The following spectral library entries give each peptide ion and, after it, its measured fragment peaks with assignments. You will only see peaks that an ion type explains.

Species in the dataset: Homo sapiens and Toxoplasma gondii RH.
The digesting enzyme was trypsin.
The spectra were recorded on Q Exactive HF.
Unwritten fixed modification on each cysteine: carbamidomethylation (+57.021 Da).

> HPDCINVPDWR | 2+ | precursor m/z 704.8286
110.0719 8% [H immonium]
175.1196 14% [y1]
235.1193 12% [b2]
332.1352 14% [b3-H2O]
361.1991 74% [y2]
373.1196 7% [internal PDC]
556.2512 8% [y4-NH3]
573.2761 28% [y4]
600.2490 7% [internal PDCIN]
636.2949 6% [y10²⁺]
672.3419 15% [y5]
695.8227 51% [prec-H2O²⁺]
786.3905 43% [y6]
836.3853 12% [b7]
899.4708 20% [y7]
1030.4423 70% [b9-H2O]
1059.5072 55% [y8]
1174.5367 100% [y9]
1271.5854 71% [y10]
Certainty: secure

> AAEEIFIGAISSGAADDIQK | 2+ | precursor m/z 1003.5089
201.0877 1% [internal AE]
257.1617 2% [y2-H2O]
259.0938 2% [internal EE]
272.1245 3% [b3]
275.1716 2% [y2]
330.1317 3% [internal AEE]
373.1726 2% [a4]
388.2560 2% [y3]
401.1686 12% [b4]
486.2545 5% [y4-NH3]
503.2849 8% [y4]
514.2537 9% [b5]
618.3109 7% [y5]
633.3207 5% [a6]
661.3215 9% [b6]
689.3466 13% [y6]
817.4001 14% [y8]
902.4578 7% [b9]
904.4315 18% [y9]
991.4686 41% [y10]
1104.5400 25% [y11]
1175.5864 20% [y12]
1214.6187 10% [y13-H2O]
1232.6190 100% [y13]
1345.6947 23% [y14]
1492.7576 29% [y15]
Certainty: secure

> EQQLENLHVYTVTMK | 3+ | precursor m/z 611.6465
110.0718 4% [H immonium]
130.0865 4% [y1-NH3]
136.0764 3% [Y immonium]
147.1132 8% [y1]
173.1290 3% [internal TV-CO]
201.1236 3% [internal TV]
240.0978 17% [b2-H2O]
251.1501 2% [internal LH]
260.1428 3% [y2-H2O]
278.1544 8% [y2]
357.1760 8% [internal LEN]
368.1585 18% [b3-H2O]
379.2011 13% [y3]
489.7566 12% [y8²⁺]
579.3130 17% [y5]
603.3247 14% [y10²⁺]
667.8411 9% [y11²⁺]
724.3788 21% [y12²⁺]
742.3820 74% [y6]
841.4498 57% [y7]
978.5065 100% [y8]
Certainty: secure